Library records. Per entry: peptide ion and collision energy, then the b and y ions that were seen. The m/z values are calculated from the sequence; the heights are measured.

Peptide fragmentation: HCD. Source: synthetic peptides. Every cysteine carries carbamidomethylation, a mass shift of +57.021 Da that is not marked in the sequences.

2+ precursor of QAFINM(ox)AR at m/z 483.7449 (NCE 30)
175.119,12[y1] 200.103,16[b2] 246.156,8[y2] 254.121,1[y4 2+] 310.663,6[y5 2+] 347.171,10[b3]
384.197,4[y6 2+] 393.191,13[y3] 507.234,100[y4] 620.318,45[y5] 767.387,53[y6] 838.424,10[y7]

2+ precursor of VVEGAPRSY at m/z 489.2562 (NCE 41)
182.081,5[y1] 199.144,22[b2] 261.637,7[y4 2+] 385.208,20[b4] 425.214,3[y3] 522.267,24[y4]
593.304,5[y5] 650.326,53[y6] 779.368,100[y7] 878.437,10[y8]

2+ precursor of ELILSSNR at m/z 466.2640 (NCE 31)
175.119,11[y1] 243.134,36[b2] 288.659,4[y5 2+] 289.162,3[y2] 356.218,9[b3] 376.194,14[y3]
463.226,93[y4] 576.310,100[y5] 689.394,47[y6]

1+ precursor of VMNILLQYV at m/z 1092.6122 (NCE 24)
345.159,12[b3] 409.208,9[y3] 458.243,38[b4] 522.292,11[y4] 571.327,74[b5] 635.376,16[y5]
684.411,100[b6] 812.470,96[b7] 975.533,100[b8]

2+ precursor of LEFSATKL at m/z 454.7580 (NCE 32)
132.102,9[y1] 243.134,100[b2] 260.197,58[y2] 333.695,3[y6 2+] 361.245,37[y3] 432.282,23[y4]
519.314,46[y5] 666.382,80[y6] 777.414,11[b7] 795.425,30[y7]

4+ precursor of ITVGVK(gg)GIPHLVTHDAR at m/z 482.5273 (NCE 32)
175.119,13[y1] 215.139,43[b2] 246.156,92[y2] 249.625,4[y4 2+] 300.148,4[y5 2+] 316.839,4[y8 3+]
349.189,19[y9 3+] 349.683,3[y6 2+] 361.183,10[y3] 371.229,4[b4] 406.225,15[y7 2+] 474.754,28[y8 2+]
486.604,28[y12 3+] 498.242,19[y4] 519.627,17[y13 3+] 523.281,100[y9 2+] 538.634,24[y14 3+] 571.657,18[y15 3+]
579.823,10[y10 2+] 599.290,54[y5] 608.333,61[y11 2+] 698.358,70[y6] 729.402,62[y12 2+] 769.457,4[b7]
778.936,14[y13 2+] 807.447,53[y14 2+] 811.442,57[y7] 948.501,12[y8] 1045.554,58[y9] 1215.659,7[y11]